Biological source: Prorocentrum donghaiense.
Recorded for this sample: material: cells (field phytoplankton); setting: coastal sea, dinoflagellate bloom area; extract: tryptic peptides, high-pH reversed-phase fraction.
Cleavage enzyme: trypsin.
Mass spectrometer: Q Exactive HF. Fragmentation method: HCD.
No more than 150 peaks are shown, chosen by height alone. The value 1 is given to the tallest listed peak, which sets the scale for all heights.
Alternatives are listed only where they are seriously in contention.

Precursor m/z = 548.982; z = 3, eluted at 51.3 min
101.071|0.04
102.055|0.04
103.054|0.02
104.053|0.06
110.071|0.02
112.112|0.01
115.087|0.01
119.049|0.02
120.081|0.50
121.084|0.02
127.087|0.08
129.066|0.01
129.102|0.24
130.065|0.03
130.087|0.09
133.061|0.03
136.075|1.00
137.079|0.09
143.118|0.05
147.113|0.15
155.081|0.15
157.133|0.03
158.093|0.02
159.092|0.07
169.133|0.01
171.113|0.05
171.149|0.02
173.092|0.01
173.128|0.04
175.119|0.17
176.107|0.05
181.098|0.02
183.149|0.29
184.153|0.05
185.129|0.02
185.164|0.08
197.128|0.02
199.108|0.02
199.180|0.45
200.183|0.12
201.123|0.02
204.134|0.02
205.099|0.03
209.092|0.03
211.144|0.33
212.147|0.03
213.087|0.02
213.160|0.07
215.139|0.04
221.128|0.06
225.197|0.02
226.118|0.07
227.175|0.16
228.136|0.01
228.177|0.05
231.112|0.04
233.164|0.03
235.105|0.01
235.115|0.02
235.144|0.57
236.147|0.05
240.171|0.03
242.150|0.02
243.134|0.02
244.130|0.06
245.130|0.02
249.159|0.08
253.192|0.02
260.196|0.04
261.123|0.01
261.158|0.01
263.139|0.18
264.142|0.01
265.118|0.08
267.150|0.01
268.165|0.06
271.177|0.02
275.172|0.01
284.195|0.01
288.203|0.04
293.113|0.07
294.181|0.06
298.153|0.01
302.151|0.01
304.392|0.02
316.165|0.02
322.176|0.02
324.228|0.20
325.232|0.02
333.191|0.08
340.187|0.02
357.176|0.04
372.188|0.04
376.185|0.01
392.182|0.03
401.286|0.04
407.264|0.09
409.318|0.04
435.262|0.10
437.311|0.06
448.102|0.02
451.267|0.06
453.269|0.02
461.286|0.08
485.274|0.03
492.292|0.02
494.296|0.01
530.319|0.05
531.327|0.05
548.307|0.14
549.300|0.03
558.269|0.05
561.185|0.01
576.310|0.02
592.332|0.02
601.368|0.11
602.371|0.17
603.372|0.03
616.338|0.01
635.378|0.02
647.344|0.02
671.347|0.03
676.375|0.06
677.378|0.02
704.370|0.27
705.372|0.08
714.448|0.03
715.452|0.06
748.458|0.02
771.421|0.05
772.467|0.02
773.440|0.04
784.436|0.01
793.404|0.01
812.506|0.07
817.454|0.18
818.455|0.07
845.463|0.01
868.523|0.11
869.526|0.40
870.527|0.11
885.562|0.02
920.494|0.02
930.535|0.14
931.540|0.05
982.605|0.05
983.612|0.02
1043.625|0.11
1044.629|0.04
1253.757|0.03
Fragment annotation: 147.113 y(1) | 333.191 y(2) | 461.286 y(3) | 576.310 y(4) | 647.344 y(5) | 704.370 y(6) | 817.454 y(7) | 930.535 y(8) | 1043.625 y(9) | 1253.757 y(11) | 773.440 y(13)++ | 263.139 b(2) | 392.182 b(3) | 129.102 y(1)-H2O | 130.087 y(1)-NH3 | 316.165 y(2)-NH3 | 245.130 b(2)-H2O | 235.144 a(2) | 242.150 int. LGA | 284.195 int. LLG | 322.176 int. EPL-H2O | 324.228 int. PLL | 340.187 int. EPL | 357.176 int. LGAD | 372.188 int. GADK | 437.311 int. PLLL | 453.269 int. EPLL | 102.055 imm. E | 136.075 imm. Y | 159.092 imm. W | 137.079 imm. Y iso1 | 236.147 a(2) iso1 | 264.142 b(2) iso1 | 325.232 int. PLL iso1 | 705.372 y(6) iso1 | 818.455 y(7) iso1 | 931.540 y(8) iso1 | 1044.629 y(9) iso1
Plausible peptides: {"VYEPLLLLGADKWK": "very strong, 99%"}
PTMs: none
Chemical formula: C80H125N17O20
Calculated monoisotopic mass: 1643.9287 Da
Backbone bonds with an ion: 12 of 13
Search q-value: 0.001